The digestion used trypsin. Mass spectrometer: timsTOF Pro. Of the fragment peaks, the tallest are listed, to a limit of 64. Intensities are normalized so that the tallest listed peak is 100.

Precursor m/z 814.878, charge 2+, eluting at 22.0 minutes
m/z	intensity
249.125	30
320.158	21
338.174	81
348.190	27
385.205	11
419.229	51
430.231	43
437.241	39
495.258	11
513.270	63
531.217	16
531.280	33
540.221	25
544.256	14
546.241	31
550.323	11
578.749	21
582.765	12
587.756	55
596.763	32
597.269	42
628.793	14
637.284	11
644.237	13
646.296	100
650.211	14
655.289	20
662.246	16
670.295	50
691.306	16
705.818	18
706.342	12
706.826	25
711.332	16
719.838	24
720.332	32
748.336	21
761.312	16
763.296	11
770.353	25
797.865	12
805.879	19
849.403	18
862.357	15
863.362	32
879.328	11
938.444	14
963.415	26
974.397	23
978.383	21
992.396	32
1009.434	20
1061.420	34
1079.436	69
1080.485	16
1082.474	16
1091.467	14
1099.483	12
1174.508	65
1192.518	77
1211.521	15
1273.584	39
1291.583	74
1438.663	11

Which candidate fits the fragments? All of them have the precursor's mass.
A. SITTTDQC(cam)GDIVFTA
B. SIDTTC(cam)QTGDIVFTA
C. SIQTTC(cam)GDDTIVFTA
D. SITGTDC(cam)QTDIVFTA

C fits best. The b and y ions that match come to 7 for A, 7 for B, 14 for C and 8 for D.

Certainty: confident, 99%
Matched peaks:
- 249.13: FT internal
- 320.16: y3-H2O+
- 338.17: y3+
- 348.19: VFT internal
- 419.23: y4-H2O+
- 430.23: b4+
- 437.24: y4+
- 513.27: b5-H2O+
- 531.28: b5+
- 550.32: y5+
- 691.31: b6+
- 720.33: a7+
- 748.34: b7+
- 805.88: parent-H2O++
- 863.36: b8+
- 938.44: y9+
- 978.38: b9+
- 1061.42: b10-H2O+
- 1079.44: b10+
- 1080.49: y10-H2O+
- 1174.51: b11-H2O+
- 1192.52: b11+
- 1273.58: b12-H2O+
- 1291.58: b12+
- 1438.66: b13+